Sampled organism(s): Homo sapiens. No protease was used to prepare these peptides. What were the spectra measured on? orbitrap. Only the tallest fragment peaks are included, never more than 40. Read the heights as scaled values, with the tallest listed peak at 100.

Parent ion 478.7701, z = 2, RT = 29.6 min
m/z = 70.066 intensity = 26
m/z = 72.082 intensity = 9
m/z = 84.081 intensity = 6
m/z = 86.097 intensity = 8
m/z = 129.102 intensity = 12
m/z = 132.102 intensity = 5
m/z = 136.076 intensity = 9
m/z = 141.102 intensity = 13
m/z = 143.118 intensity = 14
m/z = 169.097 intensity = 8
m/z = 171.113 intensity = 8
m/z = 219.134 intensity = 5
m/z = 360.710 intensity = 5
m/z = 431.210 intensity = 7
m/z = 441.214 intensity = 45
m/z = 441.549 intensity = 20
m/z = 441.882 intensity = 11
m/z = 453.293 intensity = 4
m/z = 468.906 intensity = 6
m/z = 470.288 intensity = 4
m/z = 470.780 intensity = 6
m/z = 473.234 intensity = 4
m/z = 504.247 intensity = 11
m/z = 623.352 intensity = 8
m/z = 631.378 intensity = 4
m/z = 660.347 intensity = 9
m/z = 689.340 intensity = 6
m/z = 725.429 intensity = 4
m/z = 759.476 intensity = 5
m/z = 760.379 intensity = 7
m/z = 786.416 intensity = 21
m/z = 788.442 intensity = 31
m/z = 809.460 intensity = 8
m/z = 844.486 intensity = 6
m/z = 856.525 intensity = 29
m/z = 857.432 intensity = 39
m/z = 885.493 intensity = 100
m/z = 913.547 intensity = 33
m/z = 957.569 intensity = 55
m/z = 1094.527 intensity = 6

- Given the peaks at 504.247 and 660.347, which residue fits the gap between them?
  Gap: 156.100 | Match: arginine (R) | Residue mass: 156.101

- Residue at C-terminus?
  F, phenylalanine.

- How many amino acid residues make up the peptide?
  9 amino acid residues.

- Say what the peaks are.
  70.07  P immonium
84.08  K-17 immonium
141.10  a2
169.10  b2
453.29  b4
504.25  y5
660.35  y6
788.44  y7
885.49  y8

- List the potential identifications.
  APKRPPSGF
How sure: 0.99

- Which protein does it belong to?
  High mobility group protein B3 (HMGB3, O15347), residues 92 to 100.